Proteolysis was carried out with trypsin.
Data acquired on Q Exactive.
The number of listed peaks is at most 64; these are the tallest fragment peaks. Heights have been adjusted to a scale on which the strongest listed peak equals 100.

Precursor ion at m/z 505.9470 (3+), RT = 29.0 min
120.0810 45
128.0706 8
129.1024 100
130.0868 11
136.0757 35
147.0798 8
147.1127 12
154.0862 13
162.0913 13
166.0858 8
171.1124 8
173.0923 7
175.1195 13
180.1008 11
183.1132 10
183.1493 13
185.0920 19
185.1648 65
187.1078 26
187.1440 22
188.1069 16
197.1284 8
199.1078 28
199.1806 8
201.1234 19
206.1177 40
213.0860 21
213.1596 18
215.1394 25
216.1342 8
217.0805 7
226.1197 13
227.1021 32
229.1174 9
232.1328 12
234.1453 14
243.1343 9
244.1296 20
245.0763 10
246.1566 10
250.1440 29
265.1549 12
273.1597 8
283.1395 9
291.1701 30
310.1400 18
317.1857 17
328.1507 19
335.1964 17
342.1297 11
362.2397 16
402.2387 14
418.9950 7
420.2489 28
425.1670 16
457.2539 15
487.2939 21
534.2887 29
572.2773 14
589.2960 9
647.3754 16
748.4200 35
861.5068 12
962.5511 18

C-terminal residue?
Lysine (K).

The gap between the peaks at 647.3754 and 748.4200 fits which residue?
Observed 101.0446, residue mass 101.0477, matched to threonine (T).

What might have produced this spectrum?
VLDPETITLGDKSK
Confidence: near certain, 99%

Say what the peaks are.
y1	147.1127
y2	234.1453
y3	362.2397
y5	534.2887
y6	647.3754
y7	748.4200
y8	861.5068
y9	962.5511
b2	213.1596
y1-H2O	129.1024
y1-NH3	130.0868
y2-H2O	216.1342
a2	185.1648
int(PET-H2O)	310.1400
int(PET)	328.1507
int(DPE)	342.1297

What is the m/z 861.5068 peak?
The annotation at m/z 861.5068 is y8, which stands for the last 8 residues (ITLGDKSK), charge 1+.